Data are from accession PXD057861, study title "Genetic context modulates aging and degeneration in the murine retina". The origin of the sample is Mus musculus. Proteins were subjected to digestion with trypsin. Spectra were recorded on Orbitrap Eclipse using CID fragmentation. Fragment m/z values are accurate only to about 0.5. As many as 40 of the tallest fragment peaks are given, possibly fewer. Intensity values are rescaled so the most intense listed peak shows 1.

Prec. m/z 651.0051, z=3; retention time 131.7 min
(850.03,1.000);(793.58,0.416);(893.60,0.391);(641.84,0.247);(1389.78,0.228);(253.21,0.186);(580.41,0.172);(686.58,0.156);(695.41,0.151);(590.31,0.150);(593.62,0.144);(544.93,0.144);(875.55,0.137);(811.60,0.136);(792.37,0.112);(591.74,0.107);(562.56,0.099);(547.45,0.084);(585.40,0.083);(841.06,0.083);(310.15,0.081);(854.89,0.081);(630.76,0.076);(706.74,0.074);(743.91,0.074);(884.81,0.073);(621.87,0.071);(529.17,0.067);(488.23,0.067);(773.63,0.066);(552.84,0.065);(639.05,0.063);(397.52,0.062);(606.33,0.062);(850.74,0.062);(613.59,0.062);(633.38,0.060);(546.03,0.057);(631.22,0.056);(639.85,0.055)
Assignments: 253.21 -> y2; 562.56 -> y5; 792.37 -> y7; 547.45 -> b2; 811.60 -> b4; 544.93 -> b6++; 580.41 -> b7++; 1389.78 -> b9; 695.41 -> b9++; 743.91 -> b10++; 793.58 -> b11++; 850.03 -> b12++; 893.60 -> b13++; 621.87 -> b8-H2O++; 686.58 -> b9-H2O++; 841.06 -> b12-H2O++
Sequence: (+304.21)-LETYYNATEPVISF
Conf.: 90%
Modifications: a TMTpro tag on the N-terminus
Molecular formula: C85[13C]7H136N16[15N]2O28
Cleavages seen: 9 of 13
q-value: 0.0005
Protein: Adenylate kinase isoenzyme 1 (Ak1, Q9R0Y5)
Position in protein: 150-163
Measured neutral mass: 1949.993 Da